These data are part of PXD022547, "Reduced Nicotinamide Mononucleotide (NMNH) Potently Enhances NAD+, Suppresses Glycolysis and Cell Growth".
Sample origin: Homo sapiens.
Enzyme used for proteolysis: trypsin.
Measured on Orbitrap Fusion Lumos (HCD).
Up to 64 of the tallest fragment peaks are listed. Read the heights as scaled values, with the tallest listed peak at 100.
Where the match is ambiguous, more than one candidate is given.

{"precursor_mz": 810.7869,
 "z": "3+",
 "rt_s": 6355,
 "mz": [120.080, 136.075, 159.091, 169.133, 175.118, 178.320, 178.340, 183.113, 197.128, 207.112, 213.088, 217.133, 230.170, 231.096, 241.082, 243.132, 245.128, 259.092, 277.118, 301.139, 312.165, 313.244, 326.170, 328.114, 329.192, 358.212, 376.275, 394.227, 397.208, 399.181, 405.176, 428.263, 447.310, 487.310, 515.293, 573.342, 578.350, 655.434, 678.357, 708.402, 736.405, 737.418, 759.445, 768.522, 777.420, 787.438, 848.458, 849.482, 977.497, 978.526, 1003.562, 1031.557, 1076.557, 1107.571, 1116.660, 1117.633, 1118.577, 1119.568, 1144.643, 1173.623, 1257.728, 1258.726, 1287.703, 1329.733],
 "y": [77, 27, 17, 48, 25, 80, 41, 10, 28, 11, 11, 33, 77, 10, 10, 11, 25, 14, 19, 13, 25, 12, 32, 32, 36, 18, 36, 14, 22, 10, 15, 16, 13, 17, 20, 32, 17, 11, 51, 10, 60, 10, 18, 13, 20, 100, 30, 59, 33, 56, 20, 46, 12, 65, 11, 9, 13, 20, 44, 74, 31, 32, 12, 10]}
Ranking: {"(+229.16)-DLEK(+72.02)PFLLPVEAVYSVPGR": "75%"}
Precursor neutral mass: 2429.339 Da
Ion assignments: 175.12 -> y1, 329.19 -> y3, 428.26 -> y4, 515.29 -> y5, 678.36 -> y6, 777.42 -> y7, 848.46 -> y8, 977.50 -> y9, 1173.62 -> y11, 787.44 -> b4, 394.23 -> b4^2, 1031.56 -> b6, 1144.64 -> b7, 1257.73 -> b8, 312.17 -> y3-NH3, 978.53 -> y17-NH3^2, 759.45 -> a4, 1003.56 -> a6, 169.13 -> PV-CO internal, 197.13 -> PV internal, 217.13 -> PF-CO internal, 243.13 -> LE internal, 245.13 -> PF internal, 326.17 -> PVE internal, 358.21 -> PFL internal, 397.21 -> PVEA internal, 120.08 -> imm(F), 136.08 -> imm(Y), 230.17 -> whole tag, 1258.73 -> b8 M+1